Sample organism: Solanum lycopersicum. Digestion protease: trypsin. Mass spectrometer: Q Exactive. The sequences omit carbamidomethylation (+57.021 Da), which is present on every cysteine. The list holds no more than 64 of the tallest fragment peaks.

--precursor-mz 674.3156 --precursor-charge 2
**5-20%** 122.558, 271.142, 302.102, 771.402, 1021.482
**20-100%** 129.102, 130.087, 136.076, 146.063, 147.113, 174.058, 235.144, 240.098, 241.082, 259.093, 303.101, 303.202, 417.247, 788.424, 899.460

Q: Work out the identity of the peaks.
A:
147.11: y1 +K
303.20: y3 +GV
417.25: y4 +N
788.42: y8
174.06: b1 +[Acetyl]-M
303.10: b2 +E
129.10: y1-18
130.09: y1-17
771.40: y8-17
899.46: y9-17
146.06: a1
241.08: internal EE-18
259.09: internal EE
271.14: internal VNG

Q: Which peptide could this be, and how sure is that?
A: [Acetyl]-MEEQNGTVNGVK
Conf.: 99%
Competing matches: nothing close

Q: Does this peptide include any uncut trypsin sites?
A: None were missed.

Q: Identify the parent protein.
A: RRM domain-containing protein (LOC101263479, A0A3Q7FDP2), residues 1 to 12.